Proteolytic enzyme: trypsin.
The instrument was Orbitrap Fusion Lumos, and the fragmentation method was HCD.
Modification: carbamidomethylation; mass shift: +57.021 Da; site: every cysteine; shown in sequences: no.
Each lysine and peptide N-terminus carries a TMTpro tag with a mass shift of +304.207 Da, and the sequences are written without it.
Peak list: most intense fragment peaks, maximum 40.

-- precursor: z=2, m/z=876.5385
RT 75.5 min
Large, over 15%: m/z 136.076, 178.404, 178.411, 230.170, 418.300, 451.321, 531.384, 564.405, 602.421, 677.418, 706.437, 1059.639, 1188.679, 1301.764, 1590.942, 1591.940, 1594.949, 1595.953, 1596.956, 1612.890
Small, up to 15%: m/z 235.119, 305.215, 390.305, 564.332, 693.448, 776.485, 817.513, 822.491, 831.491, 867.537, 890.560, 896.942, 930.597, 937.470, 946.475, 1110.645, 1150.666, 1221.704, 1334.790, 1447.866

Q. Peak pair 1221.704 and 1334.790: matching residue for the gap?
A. The gap comes to 113.086. The residue that fits is leucine or isoleucine (L/I), residue mass 113.084.

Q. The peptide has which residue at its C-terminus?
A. K, that is, lysine.

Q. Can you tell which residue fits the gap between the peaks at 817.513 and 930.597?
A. The gap equals 113.084 and corresponds to leucine or isoleucine (L/I), which has a residue mass of 113.084.

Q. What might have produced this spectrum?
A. LLASQLEEIK
Confidence: very high, 99%

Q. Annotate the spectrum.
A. 305.215 (intact tag), 390.305 (a1), 418.300 (b1), 451.321 (y1), 531.384 (b2), 564.405 (y2), 602.421 (b3), 693.448 (y3), 817.513 (b5), 822.491 (y4), 867.537 (p-H2O++), 930.597 (b6), 1059.639 (b7), 1150.666 (y7), 1188.679 (b8), 1221.704 (y8), 1301.764 (b9), 1334.790 (y9)